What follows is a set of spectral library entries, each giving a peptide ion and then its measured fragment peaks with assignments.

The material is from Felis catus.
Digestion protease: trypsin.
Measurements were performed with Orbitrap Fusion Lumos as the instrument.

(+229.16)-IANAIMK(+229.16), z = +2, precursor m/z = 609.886
```
[101.070, 25]
[101.804, 26]
[107.607, 23]
[110.071, 103]
[112.787, 25]
[114.480, 26]
[120.080, 28]
[120.885, 30]
[136.075, 76]
[136.452, 33]
[138.855, 36]
[170.623, 34]
[173.149, 74]
[178.239, 96]
[186.153, 42]
[229.381, 45]
[230.170, 689] (whole tag)
[232.507, 38]
[248.180, 47]
[291.677, 39]
[303.478, 48]
[315.259, 204] (a1)
[332.570, 43]
[343.253, 242] (b1)
[362.184, 61]
[376.275, 325] (y1)
[390.200, 59]
[404.730, 57]
[414.290, 161] (b2)
[431.028, 47]
[432.228, 59]
[463.306, 86]
[507.315, 207] (y2)
[528.334, 182] (b3)
[544.364, 72]
[562.335, 44]
[569.289, 75]
[577.870, 81]
[586.330, 50]
[599.016, 49]
[599.370, 205] (b4)
[601.374, 132] (precursor-NH3^2+)
[620.399, 162] (y3)
[621.532, 44]
[671.365, 72]
[691.435, 121] (y4)
[703.349, 50]
[712.455, 235] (b5)
[768.408, 92]
[805.479, 152] (y5)
[843.497, 91] (b6)
[876.076, 45]
[876.517, 359] (y6)
[876.608, 70]
[930.517, 50]
[989.593, 157]
[1046.624, 79]
[1060.618, 140]
[1063.647, 999]
```
ID confidence: 0.99

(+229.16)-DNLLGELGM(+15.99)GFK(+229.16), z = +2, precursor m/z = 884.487
```
[101.070, 42]
[101.111, 21]
[109.215, 24]
[109.972, 35]
[110.071, 81]
[110.902, 25]
[120.080, 80] (imm. F)
[122.203, 26]
[124.873, 29]
[136.075, 54]
[137.382, 30]
[151.555, 33]
[154.768, 31]
[157.467, 31]
[159.091, 44]
[167.080, 32]
[169.133, 44]
[171.112, 34]
[172.232, 34]
[172.779, 29]
[174.487, 31]
[175.118, 79]
[175.787, 30]
[178.236, 294]
[188.158, 38]
[188.838, 31]
[214.055, 42]
[230.169, 288] (whole tag)
[242.227, 33]
[248.179, 66]
[252.203, 34]
[345.196, 57] (b1)
[376.275, 161] (y1)
[439.228, 43]
[466.442, 50]
[534.264, 41]
[544.328, 97] (a3)
[572.324, 83] (b3)
[574.301, 45]
[575.373, 65]
[580.364, 70] (y3)
[599.389, 42]
[637.211, 40]
[679.980, 41]
[685.408, 104] (b4)
[687.389, 74]
[720.425, 70] (y5-CH4SO)
[736.418, 44]
[742.425, 59] (b5)
[817.448, 57]
[833.511, 51] (y6-CH4SO)
[843.479, 68] (a6)
[852.488, 999] (precursor-CH4SO^2+)
[871.467, 123] (b6)
[931.493, 43]
[958.371, 37]
[959.378, 44]
[1019.567, 124] (y8-CH4SO)
[1041.574, 49] (b8)
[1083.566, 41] (y8)
[1270.039, 46]
[1545.830, 74]
[1547.837, 49]
[1549.844, 69]
```
ID confidence: 0.99